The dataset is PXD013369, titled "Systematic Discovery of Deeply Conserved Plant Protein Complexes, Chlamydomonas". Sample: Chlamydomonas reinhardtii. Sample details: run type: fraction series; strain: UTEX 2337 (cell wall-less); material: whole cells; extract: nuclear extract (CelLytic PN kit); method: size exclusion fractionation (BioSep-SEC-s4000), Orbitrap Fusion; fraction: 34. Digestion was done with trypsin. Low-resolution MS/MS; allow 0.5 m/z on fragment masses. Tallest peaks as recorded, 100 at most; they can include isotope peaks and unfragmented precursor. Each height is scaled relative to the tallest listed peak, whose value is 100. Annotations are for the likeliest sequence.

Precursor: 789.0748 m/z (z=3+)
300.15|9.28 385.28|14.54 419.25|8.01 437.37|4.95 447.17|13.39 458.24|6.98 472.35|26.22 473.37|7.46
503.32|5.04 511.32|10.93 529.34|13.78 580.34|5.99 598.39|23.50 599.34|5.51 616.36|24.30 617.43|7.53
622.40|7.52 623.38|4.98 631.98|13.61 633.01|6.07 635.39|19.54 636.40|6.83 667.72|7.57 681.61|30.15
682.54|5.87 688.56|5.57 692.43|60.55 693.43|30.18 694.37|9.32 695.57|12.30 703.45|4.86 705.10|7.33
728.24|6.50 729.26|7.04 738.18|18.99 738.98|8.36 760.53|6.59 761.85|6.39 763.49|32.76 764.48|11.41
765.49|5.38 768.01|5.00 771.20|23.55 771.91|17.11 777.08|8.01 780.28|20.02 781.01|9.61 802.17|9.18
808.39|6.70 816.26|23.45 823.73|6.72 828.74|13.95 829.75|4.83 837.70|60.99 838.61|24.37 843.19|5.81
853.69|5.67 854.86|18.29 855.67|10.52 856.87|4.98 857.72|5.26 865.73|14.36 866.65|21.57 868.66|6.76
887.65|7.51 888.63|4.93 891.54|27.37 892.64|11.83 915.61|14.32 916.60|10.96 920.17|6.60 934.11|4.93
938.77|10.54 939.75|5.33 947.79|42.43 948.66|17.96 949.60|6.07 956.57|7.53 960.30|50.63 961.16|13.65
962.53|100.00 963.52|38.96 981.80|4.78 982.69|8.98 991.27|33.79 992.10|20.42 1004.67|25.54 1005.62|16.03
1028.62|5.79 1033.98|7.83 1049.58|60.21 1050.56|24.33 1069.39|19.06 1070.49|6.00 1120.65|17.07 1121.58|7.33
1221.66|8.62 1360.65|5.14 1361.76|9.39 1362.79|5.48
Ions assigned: 385.28 y3; 472.35 y4; 635.39 y5; 692.43 y6; 763.49 y7; 891.54 y8; 1004.67 y9; 960.30 y18++; 1069.39 y20++; 300.15 b3; 447.17 b4; 631.98 b12++; 1361.76 b13; 681.61 b13++; 738.18 b14++; 802.17 b15++; 837.70 b16++; 947.79 b18++; 991.27 b19++; 938.77 b18-H2O++; 419.25 a4; 636.40 y5 M+1; 693.43 y6 M+1; 764.48 y7 M+1; 892.64 y8 M+1; 1005.62 y9 M+1; 1362.79 b13 M+1
Likeliest peptide: VEAFPGKTDGM[+15.9949]LVIQAGYSPLR
Confidence in the match: 95%
Also possible: -
Chemical formula: C106H169N27O32S
Mass error: -5.2 ppm
Bond coverage: 11 of 21
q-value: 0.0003
From protein: GH16 domain-containing protein (CHLRE_02g115950v5, A0A2K3E3A1)
Stretches of unproven order: V1-E2, P5-L12, P20-R22